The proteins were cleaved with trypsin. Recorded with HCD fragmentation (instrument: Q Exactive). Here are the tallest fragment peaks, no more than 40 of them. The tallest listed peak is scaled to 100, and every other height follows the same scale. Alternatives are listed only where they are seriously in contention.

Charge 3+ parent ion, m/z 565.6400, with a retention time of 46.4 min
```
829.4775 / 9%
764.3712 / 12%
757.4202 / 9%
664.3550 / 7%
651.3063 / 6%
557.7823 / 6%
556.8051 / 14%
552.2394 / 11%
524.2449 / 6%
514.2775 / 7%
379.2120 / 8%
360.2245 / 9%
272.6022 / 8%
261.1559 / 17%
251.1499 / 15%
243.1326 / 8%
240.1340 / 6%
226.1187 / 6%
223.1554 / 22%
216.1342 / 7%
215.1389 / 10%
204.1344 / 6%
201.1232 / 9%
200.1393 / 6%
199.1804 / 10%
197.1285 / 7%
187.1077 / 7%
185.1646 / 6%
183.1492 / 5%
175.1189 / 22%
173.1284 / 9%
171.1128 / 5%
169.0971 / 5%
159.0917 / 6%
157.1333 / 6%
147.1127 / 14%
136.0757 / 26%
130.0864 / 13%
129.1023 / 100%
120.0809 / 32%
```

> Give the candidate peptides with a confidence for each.
HIDDAVSKGGELLVGGK
Match confidence: near certain, 99%

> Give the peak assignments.
y1-H2O+ at 129.1023, y1-NH3+ at 130.0864, y1+ at 147.1127, y2-NH3+ at 187.1077, y2+ at 204.1344, a2+ at 223.1554, b2+ at 251.1499, y3+ at 261.1559, y4+ at 360.2245, a5+ at 524.2449, b5+ at 552.2394, b6+ at 651.3063, y9+ at 829.4775

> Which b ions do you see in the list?
b2, b5 and b6.

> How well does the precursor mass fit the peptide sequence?
Computed m/z 565.6406, giving -1.0 ppm error.

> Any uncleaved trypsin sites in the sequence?
1, namely after K8.